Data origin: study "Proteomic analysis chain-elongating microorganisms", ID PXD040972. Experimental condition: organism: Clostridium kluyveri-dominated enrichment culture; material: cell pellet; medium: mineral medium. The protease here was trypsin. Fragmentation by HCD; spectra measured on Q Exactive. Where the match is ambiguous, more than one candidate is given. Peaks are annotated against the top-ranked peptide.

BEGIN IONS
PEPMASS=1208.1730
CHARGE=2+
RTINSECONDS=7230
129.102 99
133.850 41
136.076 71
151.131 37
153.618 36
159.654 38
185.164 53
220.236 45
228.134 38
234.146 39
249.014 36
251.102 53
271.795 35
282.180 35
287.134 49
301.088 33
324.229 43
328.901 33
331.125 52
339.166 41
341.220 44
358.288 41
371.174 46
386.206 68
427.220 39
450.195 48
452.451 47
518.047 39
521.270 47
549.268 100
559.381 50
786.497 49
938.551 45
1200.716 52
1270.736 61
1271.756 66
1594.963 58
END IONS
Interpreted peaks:
mz,ion
234.146,y2
559.381,y5
786.497,y8
1270.736,y14
251.102,b2
450.195,b4
549.268,b5
129.102,y1-H2O
521.270,a5
228.134,int GAV
287.134,int SAQ
324.229,int PII
341.220,int QVI
371.174,int IC(cam)P
386.206,int SAQV
136.076,immonium Y
Peptide matches: {"YSAQVIC(cam)PIIAGGDAIGAVIIVSK": "90%"}
Modified residues: carbamidomethylation on C7
Precursor mass error: +3.0 ppm
Share of listed intensity explained: 50%
Cleavages seen: 7 of 23
Observed mass: 2414.331 Da
Stretches of unproven order: Y1-S2, A3-Q4, I6-I10, A11-I16, G17-V19, I20-V22, S23-K24